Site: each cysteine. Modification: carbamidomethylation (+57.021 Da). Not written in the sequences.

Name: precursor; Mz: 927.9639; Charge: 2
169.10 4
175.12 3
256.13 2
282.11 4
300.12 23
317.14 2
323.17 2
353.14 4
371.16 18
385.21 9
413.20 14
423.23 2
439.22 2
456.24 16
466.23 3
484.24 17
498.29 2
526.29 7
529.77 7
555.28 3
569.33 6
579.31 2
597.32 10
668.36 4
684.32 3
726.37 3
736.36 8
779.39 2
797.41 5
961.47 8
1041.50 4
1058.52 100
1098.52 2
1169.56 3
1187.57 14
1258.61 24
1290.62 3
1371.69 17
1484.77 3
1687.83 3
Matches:
1. APSDIIAEPPQPSETFR (prob. 0.99)
Modifications: none
Formula: C82H127N21O28
Matched intensity: 91%
Cleavages seen: 11 of 16
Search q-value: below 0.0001
Residues the ladder does not order: A1-P2, P10-Q11, P12-E14, T15-F16
Interpreted peaks:
175.12 y1
423.23 y3
736.36 y6
961.47 y8
1058.52 y9
529.77 y9++
1187.57 y10
1258.61 y11
1371.69 y12
1484.77 y13
169.10 b2
256.13 b3
371.16 b4
484.24 b5
597.32 b6
668.36 b7
797.41 b8
1041.50 y9-NH3
1169.56 y10-H2O
353.14 b4-H2O
466.23 b5-H2O
579.31 b6-H2O
779.39 b8-H2O
456.24 a5
569.33 a6
282.11 int PSD-H2O
300.12 int PSD
323.17 int PPQ
413.20 int PSDI
526.29 int PSDII

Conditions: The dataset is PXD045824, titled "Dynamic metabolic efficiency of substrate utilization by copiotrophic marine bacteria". Species listed for the study: Alteromonas macleodii and Ruegeria pomeroyi DSS-3. Sample conditions: strain: DSS-3; material: cells; medium: acetate. The sample was digested using trypsin. Source instrument: Orbitrap Fusion.